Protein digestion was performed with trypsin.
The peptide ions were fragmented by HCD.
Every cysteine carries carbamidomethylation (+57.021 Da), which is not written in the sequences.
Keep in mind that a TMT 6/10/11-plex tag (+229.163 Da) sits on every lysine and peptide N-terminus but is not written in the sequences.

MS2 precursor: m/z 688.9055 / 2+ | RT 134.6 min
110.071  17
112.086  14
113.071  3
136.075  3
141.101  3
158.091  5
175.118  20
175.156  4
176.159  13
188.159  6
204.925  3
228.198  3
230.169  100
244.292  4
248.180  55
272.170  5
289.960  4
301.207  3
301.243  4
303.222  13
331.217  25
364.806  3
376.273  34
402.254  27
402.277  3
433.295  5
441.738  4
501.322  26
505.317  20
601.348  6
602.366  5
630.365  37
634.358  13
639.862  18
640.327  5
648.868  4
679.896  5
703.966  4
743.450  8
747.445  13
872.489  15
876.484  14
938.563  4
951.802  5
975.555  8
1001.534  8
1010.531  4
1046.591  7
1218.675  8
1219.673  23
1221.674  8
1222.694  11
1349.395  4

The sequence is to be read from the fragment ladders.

The precursor ion (m/z 688.9055, charge 2+) has a neutral mass of 1375.796 Da.

y series, reading in from the C-terminus, initial value water plus a proton (19.018):
y1 376.273: +357.255 = K(+229.16)
y2 505.317: +129.044 = E
y3 634.358: +129.041 = E
y4 747.445: +113.087 = L/I
y5 876.484: +129.039 = E
y6 975.555: +99.071 = V
y7 1046.591: +71.036 = A
From the end of the y ladder to the whole peptide (MH+): 330.21 = T with the terminal +229.16

Take a proton (1.007) as the start and read the b series from the N-terminus:
b1 331.217: +330.210 = T with the terminal +229.16
b2 402.254: +71.037 = A
b3 501.322: +99.068 = V
b4 630.365: +129.043 = E
b5 743.450: +113.085 = L/I
b6 872.489: +129.039 = E
b7 1001.534: +129.045 = E
Delta (MH+ - H2O - last b): 357.26 = K(+229.16)

Peptide match TAVEIEEK; calc. mass 1375.796 Da. The ladders do not distinguish L from I.

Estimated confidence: 0.99
Interpreted peaks:
376.27: y1
505.32: y2
634.36: y3
747.45: y4
876.48: y5
975.56: y6
1046.59: y7
331.22: b1
402.25: b2
501.32: b3
630.37: b4
743.45: b5
872.49: b6
1001.53: b7
303.22: a1
602.37: a4
679.90: p-H2O++
230.17: tag ion